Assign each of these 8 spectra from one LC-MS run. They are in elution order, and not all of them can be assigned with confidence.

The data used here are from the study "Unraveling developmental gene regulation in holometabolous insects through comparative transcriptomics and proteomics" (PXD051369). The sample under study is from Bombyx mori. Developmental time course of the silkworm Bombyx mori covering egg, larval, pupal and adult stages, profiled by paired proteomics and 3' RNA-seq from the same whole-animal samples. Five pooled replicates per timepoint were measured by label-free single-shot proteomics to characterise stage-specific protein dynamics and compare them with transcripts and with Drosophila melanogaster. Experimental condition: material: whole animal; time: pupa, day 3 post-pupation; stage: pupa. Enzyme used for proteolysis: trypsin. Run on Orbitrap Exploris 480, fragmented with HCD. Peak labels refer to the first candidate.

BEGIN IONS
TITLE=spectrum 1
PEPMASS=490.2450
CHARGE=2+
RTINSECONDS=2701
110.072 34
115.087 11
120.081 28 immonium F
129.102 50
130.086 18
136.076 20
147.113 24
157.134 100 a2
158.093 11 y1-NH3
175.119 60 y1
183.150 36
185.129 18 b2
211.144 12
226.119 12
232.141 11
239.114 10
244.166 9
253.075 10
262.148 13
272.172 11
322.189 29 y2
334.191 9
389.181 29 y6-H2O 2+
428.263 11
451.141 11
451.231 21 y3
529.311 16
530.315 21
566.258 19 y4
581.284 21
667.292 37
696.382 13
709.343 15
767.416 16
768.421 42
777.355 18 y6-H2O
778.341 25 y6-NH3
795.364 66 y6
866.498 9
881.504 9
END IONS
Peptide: AIQTDEFR
Confidence: 0.98
Other contenders: none in contention
Monoisotopic mass: 978.4771 Da
Explained intensity: 45%
Residues whose order the peaks leave open: A1-I2, Q3-T4

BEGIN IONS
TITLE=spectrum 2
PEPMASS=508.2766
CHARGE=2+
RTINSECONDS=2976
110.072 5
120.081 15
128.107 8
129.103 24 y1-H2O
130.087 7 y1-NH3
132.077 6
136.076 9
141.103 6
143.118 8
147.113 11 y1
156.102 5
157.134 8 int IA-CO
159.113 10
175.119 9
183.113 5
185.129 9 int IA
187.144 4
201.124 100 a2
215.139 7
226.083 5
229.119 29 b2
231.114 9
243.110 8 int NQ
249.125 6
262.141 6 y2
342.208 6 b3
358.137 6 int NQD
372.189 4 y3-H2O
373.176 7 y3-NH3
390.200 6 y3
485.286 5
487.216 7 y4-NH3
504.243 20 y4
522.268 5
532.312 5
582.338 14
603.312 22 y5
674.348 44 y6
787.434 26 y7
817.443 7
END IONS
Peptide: DIIAVNQDK
Confidence: 0.99
Other contenders: none in contention
Monoisotopic mass: 1014.5346 Da
Explained intensity: 70%
Residues whose order the peaks leave open: D1-I2

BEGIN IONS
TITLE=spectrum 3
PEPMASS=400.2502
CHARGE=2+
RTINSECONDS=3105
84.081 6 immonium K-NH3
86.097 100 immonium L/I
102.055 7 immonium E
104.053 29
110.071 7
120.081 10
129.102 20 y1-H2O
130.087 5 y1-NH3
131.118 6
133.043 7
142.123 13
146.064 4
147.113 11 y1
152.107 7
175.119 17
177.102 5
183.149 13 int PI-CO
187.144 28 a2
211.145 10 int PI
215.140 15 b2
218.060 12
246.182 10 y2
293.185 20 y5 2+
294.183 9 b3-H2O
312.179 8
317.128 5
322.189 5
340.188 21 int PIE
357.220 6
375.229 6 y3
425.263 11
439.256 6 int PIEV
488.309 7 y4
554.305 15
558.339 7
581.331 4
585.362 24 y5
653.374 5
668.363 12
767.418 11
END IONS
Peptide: LTPIEVK
Confidence: 0.85
Other contenders: none in contention
Monoisotopic mass: 798.4851 Da
Explained intensity: 60%
Residues whose order the peaks leave open: L1-T2

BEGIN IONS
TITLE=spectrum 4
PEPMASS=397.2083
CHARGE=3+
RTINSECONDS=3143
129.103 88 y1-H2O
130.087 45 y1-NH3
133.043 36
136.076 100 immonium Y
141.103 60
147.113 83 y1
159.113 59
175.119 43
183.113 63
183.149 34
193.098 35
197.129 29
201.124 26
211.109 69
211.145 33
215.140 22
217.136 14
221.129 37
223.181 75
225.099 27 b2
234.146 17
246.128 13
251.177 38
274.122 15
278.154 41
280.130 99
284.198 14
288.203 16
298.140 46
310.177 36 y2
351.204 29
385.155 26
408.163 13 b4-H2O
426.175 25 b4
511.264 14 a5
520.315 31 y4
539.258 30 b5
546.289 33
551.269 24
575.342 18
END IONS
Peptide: SHSNLMPLYK
Confidence: 0.95
Other contenders: none in contention
Monoisotopic mass: 1188.5961 Da
Explained intensity: 32%
Residues whose order the peaks leave open: S1-H2, S3-N4, P7-L8

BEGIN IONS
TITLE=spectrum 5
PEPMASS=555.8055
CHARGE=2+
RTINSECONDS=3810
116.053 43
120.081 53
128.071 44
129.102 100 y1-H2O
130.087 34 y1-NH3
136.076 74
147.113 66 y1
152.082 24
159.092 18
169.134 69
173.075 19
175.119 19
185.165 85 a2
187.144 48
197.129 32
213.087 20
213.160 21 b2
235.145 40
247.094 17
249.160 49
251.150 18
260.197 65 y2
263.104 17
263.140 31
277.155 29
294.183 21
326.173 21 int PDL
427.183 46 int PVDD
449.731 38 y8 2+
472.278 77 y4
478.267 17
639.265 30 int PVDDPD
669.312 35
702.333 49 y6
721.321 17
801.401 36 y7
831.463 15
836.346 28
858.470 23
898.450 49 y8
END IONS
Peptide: LVPVDDPDLK
Confidence: 0.95
Other contenders: none in contention
Monoisotopic mass: 1109.5968 Da
Explained intensity: 47%
Residues whose order the peaks leave open: L1-V2, P7-D8

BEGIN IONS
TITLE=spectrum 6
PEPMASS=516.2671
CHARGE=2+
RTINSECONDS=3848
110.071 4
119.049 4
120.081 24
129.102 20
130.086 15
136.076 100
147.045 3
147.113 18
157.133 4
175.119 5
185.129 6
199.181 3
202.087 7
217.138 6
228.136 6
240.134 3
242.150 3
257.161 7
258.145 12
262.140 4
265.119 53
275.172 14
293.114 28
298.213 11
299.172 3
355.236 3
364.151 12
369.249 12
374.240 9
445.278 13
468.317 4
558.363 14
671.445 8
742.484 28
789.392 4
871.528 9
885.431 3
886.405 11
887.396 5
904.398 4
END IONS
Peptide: no peptide assigned

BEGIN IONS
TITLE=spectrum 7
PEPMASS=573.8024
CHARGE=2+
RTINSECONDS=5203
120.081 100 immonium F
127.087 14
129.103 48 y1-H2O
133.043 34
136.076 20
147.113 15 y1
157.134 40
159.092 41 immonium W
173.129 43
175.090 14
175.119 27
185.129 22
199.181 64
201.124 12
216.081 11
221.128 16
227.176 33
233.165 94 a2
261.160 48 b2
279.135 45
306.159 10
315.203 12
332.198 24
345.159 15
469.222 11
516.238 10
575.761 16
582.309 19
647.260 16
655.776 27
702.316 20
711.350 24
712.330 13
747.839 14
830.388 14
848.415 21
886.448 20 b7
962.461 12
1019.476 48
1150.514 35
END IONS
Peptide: FIPVWENNK
Confidence: 0.35
Other contenders: none in contention
Likely interfering peptide: ILALC[Carbamidomethyl]MGNHELYMR [z=3] - y1 175.119, b2 227.176, y2 306.159, y3 469.222, y4 582.309, y5 711.350, y8 1019.476, y9 1150.514

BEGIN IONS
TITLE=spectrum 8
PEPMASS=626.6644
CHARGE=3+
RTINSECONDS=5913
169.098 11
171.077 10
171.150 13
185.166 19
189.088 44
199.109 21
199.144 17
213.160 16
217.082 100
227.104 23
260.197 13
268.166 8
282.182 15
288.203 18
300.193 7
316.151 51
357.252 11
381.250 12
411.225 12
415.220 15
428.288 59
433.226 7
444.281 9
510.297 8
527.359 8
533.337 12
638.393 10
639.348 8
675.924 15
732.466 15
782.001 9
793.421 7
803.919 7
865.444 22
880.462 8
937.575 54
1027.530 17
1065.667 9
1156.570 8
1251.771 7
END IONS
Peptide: unknown
A peptide near this m/z would explain some peaks: SEVVIVSVKPDVVVPALK [z=3] - b2 217.082, y2 260.197, b3 316.151, b4 415.220, y4 428.288, y5 527.359, y9 937.575, y10 1065.667, y12 1251.771